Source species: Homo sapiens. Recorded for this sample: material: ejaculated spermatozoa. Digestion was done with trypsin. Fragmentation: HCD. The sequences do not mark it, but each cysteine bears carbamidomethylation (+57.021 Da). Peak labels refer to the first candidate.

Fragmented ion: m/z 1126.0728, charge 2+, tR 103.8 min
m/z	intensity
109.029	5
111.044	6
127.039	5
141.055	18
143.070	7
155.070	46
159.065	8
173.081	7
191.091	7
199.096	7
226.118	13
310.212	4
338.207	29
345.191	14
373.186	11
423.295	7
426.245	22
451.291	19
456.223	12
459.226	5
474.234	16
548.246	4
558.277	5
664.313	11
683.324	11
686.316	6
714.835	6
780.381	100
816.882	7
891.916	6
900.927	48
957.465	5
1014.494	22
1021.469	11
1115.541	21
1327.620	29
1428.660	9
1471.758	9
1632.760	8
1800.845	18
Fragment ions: 426.25 is y4, 683.32 is y6 +PC, 780.38 is y7 +P, 1014.49 is y9 +PH, 1115.54 is y10 +T, 558.28 is y10++, 1327.62 is y12 +PD, 664.31 is y12++, 1428.66 is y13 +T, 714.84 is y13++, 1632.76 is y15 +GF, 816.88 is y15++, 1800.85 is y17 +PA, 900.93 is y17++, 957.47 is y18++ +L, 338.21 is b3 +[-17.0265]-QIL, 451.29 is b4 +L, 1471.76 is b14, 891.92 is y17-H2O++, 310.21 is a3, 423.30 is a4, 226.12 is int(PAG), 373.19 is int(PAGF), 474.23 is int(PAGFT), 548.25 is int(PDTPH)
Leading candidate: [-17.0265]-QILLPAGFTPDTPHPPCPPGR - almost certain, 99%
PTMs: cyclisation to pyroglutamate on the N-terminus; Mass error: +2.4 ppm; Matched intensity: 73%; Bond coverage: 10 of 20; Organism: Homo sapiens